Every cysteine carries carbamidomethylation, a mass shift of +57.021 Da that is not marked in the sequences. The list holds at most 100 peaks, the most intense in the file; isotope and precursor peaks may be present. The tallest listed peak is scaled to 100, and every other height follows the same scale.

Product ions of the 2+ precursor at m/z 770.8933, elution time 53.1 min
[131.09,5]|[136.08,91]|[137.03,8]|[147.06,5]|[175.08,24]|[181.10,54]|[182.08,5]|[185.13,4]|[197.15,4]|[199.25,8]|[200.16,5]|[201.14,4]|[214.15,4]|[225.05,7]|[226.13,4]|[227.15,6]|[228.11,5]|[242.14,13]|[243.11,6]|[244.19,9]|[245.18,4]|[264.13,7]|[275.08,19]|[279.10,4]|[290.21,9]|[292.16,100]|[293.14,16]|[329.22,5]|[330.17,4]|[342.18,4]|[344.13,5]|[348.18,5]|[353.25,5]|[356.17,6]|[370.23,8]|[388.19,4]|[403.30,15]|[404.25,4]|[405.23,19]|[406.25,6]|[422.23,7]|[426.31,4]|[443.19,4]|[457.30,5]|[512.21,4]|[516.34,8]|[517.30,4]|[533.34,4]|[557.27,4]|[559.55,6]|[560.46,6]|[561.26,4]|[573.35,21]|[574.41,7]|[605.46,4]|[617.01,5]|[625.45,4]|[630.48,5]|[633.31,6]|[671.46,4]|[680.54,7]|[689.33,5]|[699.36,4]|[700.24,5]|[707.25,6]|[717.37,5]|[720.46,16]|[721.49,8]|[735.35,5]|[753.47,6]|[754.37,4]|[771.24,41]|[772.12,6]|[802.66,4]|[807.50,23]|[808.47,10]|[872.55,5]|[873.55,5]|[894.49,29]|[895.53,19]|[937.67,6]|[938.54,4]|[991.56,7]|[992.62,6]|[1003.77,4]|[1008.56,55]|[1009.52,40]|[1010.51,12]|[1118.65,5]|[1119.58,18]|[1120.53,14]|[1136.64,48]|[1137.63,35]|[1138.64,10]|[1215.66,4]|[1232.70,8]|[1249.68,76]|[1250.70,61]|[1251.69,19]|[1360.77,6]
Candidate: YQLQNSSFGLLDR (99%)
PTMs: none | Molecular formula: C68H105N19O22 | Theoretical neutral mass: 1539.7682 Da | Mass error: +2.5 ppm | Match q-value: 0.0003 | Protein: Uncharacterized protein (Tb04.1H19.1160, Q584C9) | Residues: 114-126 | Measured neutral mass: 1539.772 Da | Order not shown by the fragments: Y1-Q2
Peak identities: {"175.08": "y(1)", "264.13": "a(2)", "275.08": "b(2)-17", "290.21": "y(2)", "292.16": "b(2)", "388.19": "b(3)-17", "403.30": "y(3)", "405.23": "b(3)", "406.25": "b(3) isotope", "516.34": "y(4)", "533.34": "b(4)", "573.35": "y(5)", "574.41": "y(5) isotope", "717.37": "b(6)-17", "720.46": "y(6)", "721.49": "y(6) isotope", "807.50": "y(7)", "808.47": "y(7) isotope", "894.49": "y(8)", "895.53": "y(8) isotope", "991.56": "y(9)-17", "1008.56": "y(9)", "1009.52": "y(9) isotope", "1118.65": "y(10)-18", "1119.58": "y(10)-17", "1136.64": "y(10)", "1137.63": "y(10) isotope", "1232.70": "y(11)-17", "1249.68": "y(11)", "1250.70": "y(11) isotope", "1251.69": "b(11)", "1360.77": "y(12)-17"}

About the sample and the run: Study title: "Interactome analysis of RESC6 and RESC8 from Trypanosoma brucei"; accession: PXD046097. In terms of species, the sample is from Trypanosoma brucei. Sample conditions: strain: procyclic form 29-13; material: mitochondrial extract; extract: streptavidin pulldown of biotinylated proteins; genotype: RESC6-TurboID, RESC14 RNAi. The peptides come from proteins digested with trypsin. Acquisition: HCD on Orbitrap Fusion Lumos. MS2 resolution: low (0.5 m/z tolerance).